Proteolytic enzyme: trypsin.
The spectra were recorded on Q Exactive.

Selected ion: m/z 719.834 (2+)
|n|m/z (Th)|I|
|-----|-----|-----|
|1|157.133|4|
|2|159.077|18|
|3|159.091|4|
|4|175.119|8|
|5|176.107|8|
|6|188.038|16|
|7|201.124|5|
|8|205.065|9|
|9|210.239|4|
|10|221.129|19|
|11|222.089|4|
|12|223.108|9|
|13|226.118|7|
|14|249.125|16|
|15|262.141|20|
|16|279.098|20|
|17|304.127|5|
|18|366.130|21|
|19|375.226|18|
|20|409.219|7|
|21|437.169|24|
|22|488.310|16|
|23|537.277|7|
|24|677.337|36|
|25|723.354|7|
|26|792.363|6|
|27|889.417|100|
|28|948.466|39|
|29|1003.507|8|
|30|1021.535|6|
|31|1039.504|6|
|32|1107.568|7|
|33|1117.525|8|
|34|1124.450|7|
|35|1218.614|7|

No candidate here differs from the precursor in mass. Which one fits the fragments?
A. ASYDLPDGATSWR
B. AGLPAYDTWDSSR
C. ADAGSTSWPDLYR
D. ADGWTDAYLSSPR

ASYDLPDGATSWR, candidate A.

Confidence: 99%
Annotated peaks:
* 175.119 = y1 +R
* 677.337 = y6
* 792.363 = y7 +D
* 889.417 = y8 +P
* 1117.525 = y10 +DL
* 159.077 = b2 +AS
* 437.169 = b4 +YD
* 304.127 = b3-H2O
* 279.098 = YD internal
* 366.130 = SYD internal
* 159.091 = imm W